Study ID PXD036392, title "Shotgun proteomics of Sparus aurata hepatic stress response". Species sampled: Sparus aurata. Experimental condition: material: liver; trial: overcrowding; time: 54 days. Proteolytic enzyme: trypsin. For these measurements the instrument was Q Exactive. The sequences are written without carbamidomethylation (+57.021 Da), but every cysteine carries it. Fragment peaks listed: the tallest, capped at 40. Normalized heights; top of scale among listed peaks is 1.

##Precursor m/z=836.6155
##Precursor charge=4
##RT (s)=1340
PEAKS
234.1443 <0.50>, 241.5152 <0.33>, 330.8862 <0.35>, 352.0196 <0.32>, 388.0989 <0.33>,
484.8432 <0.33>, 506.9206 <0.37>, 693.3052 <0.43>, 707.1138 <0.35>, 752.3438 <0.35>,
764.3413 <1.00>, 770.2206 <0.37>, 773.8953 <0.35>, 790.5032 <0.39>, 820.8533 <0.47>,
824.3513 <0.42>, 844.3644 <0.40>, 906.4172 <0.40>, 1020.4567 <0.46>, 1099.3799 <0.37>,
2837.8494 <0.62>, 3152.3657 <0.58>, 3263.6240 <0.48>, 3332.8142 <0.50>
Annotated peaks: 234.1443 y(2), 693.3052 y(6), 764.3413 y(7), 820.8533 y(16)-NH3(2+), 906.4172 y(9), 1020.4567 y(10)
Leading candidate: TPSSSSTTYHEHYHAPPAEQDNAAASQEDSK
How sure: 0.60